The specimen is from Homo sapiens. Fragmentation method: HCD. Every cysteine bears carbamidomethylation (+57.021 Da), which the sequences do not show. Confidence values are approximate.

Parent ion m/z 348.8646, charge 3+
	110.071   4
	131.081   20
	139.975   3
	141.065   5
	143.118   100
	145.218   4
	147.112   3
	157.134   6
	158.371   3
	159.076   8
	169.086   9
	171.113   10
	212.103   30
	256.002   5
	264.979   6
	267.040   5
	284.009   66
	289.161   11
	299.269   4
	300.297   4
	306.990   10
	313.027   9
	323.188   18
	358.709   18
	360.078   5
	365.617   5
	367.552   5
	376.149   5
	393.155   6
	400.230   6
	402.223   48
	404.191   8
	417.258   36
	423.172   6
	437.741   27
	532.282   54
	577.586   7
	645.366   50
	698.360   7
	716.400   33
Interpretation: GLASALDNRK (99%)
Molecular formula: C43H77N15O15
Monoisotopic mass: 1043.5724 Da
Mass error: -0.4 ppm
Intensity explained: 65%
Species: Homo sapiens
Precursor neutral mass: 1043.572 Da
Residues the ladder does not order: G1-L2, N8-R9
Fragment matches:
	110.071   4 "unassigned"
	131.081   20 "int AS-CO"
	139.975   3 "unassigned"
	141.065   5 "int AS-H2O"
	143.118   100 "a2"
	145.218   4 "unassigned"
	147.112   3 "y1"
	157.134   6 "unassigned"
	158.371   3 "unassigned"
	159.076   8 "int AS"
	169.086   9 "unassigned"
	171.113   10 "b2"
	212.103   30 "unassigned"
	256.002   5 "unassigned"
	264.979   6 "unassigned"
	267.040   5 "unassigned"
	284.009   66 "unassigned"
	289.161   11 "unassigned"
	299.269   4 "unassigned"
	300.297   4 "unassigned"
	306.990   10 "unassigned"
	313.027   9 "unassigned"
	323.188   18 "y5 2+"
	358.709   18 "y6 2+"
	360.078   5 "unassigned"
	365.617   5 "unassigned"
	367.552   5 "unassigned"
	376.149   5 "unassigned"
	393.155   6 "unassigned"
	400.230   6 "y3-NH3"
	402.223   48 "y7 2+"
	404.191   8 "unassigned"
	417.258   36 "y3"
	423.172   6 "unassigned"
	437.741   27 "y8 2+"
	532.282   54 "y4"
	577.586   7 "unassigned"
	645.366   50 "y5"
	698.360   7 "unassigned"
	716.400   33 "y6"